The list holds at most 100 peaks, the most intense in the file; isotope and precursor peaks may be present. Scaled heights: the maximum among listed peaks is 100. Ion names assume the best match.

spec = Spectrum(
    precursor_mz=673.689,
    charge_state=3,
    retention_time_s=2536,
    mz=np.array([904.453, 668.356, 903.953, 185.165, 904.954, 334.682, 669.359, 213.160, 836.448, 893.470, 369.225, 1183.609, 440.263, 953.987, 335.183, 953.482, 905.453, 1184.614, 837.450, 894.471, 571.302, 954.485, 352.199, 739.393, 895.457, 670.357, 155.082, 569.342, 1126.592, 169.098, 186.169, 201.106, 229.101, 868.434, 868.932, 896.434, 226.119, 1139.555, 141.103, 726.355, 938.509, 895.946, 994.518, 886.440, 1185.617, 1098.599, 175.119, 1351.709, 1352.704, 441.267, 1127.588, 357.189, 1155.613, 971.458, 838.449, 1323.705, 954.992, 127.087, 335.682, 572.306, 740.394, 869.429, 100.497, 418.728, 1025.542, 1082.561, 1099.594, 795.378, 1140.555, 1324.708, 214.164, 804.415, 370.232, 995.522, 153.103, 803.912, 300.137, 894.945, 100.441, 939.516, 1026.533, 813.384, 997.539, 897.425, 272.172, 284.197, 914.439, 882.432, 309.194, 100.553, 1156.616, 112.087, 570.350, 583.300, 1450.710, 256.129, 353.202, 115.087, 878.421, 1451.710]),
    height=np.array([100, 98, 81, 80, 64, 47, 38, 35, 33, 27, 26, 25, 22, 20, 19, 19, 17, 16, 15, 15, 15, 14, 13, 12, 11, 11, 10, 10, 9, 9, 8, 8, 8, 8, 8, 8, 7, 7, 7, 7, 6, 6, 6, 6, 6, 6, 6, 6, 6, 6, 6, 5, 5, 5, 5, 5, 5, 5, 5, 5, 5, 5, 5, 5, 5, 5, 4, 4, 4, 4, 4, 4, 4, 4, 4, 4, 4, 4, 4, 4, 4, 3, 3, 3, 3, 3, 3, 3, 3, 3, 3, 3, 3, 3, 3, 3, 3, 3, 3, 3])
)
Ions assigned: y1 at 175.12; y2 at 272.17; y3 at 369.23; y4 at 440.26; y5 at 571.30; y6 at 668.36; y6^2 at 334.68; y7 at 739.39; y8 at 836.45; y8^2 at 418.73; y9 at 893.47; y10 at 994.52; y15 at 1450.71; y16^2 at 803.91; y17^2 at 868.43; y18^2 at 903.95; y19^2 at 953.48; b2 at 213.16; b3 at 284.20; b5 at 569.34; b9 at 938.51; b10 at 1025.54; b11 at 1126.59; b12 at 1183.61; b14 at 1351.71; y3-NH3 at 352.20; y18-H2O^2 at 894.95; b12-H2O^2 at 583.30; a2 at 185.17; a10 at 997.54; a11 at 1098.60; a12 at 1155.61; a14 at 1323.71; internal-PG-CO at 127.09; internal-PA-CO at 141.10; internal-PG at 155.08; internal-PA at 169.10; internal-PM-CO at 201.11; internal-GPA at 226.12; internal-PM at 229.10; internal-PGT at 256.13; internal-APM at 300.14; internal-AER at 357.19; R-NH3 immonium at 112.09; a2 13C at 186.17; b2 13C at 214.16; y6^2 13C at 335.18; y6^2 13C2 at 335.68; y3-NH3 13C at 353.20; y3 13C at 370.23; y4 13C at 441.27; b5 13C at 570.35; y5 13C at 572.31; y6 13C at 669.36; y6 13C2 at 670.36; y7 13C at 740.39; y16^2 13C at 804.42; y8 13C at 837.45; y8 13C2 at 838.45; y17^2 13C at 868.93; y17^2 13C2 at 869.43; y9 13C at 894.47; y18^2 13C at 904.45; y18^2 13C2 at 904.95; y18^2 13C3 at 905.45; b9 13C at 939.52; y19^2 13C at 953.99; y19^2 13C2 at 954.49; y19^2 13C3 at 954.99; y10 13C at 995.52; a11 13C at 1099.59; b11 13C at 1127.59; a12 13C at 1156.62; b12 13C at 1184.61; b12 13C2 at 1185.62; a14 13C at 1324.71; b14 13C at 1352.70; y15 13C at 1451.71
Rank 1: IVAERPGTNSTGPAPMAPPR (very high)
Molecular formula: C86H143N27O27S
Matched intensity: 92%
Cleavages seen: 16 of 19
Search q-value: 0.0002
Protein's organism: Homo sapiens
Precursor neutral mass: 2018.045 Da
Order not shown by the fragments: P6-N9

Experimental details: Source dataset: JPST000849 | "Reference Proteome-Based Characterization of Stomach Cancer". Origin (species): Homo sapiens. Sample conditions: strain: SNU-16; material: cells; health: stomach cancer; fraction: fraction 6. The sample was digested using trypsin. Measured on Q Exactive (HCD).